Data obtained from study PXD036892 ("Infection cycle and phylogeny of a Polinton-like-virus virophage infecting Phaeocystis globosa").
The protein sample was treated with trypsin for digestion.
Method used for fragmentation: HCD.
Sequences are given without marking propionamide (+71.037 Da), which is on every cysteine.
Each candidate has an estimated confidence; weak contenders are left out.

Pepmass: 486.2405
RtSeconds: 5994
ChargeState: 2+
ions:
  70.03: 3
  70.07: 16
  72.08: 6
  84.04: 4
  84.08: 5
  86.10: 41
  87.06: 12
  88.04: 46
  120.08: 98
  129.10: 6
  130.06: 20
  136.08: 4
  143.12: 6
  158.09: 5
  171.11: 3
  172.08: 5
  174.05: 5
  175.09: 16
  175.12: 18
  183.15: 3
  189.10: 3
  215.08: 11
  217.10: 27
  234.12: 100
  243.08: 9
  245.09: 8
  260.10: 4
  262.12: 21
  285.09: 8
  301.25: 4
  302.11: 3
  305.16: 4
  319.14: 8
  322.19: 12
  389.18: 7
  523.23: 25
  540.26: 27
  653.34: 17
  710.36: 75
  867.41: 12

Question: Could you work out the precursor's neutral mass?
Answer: The m/z less the proton mass (1.00728), all multiplied by 2, is 970.466 Da.

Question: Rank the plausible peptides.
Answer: NFGIW[Dioxidation]FR
Confidence: 90%

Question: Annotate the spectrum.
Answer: 175.12 y(1) | 322.19 y(2) | 540.26 y(3) | 653.34 y(4) | 710.36 y(5) | 262.12 b(2) | 319.14 b(3) | 158.09 y(1)-NH3 | 305.16 y(2)-NH3 | 523.23 y(3)-NH3 | 245.09 b(2)-NH3 | 302.11 b(3)-NH3 | 87.06 a(1) | 234.12 a(2) | 143.12 GI-CO internal | 171.11 GI internal | 389.18 GIW[Dioxidation] internal | 86.10 immonium L/I | 120.08 immonium F

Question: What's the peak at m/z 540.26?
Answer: What appears at m/z 540.26 is y(3), namely the last 3 residues (WFR), charge 1+.

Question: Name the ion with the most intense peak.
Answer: At m/z 234.12: a(2), corresponding to the first 2 residues (NF), charge 1+, minus CO.

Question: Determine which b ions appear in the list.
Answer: b2 and b3.

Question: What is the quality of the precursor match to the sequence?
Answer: Referenced to the computed m/z of 486.2403, the error is +0.4 ppm.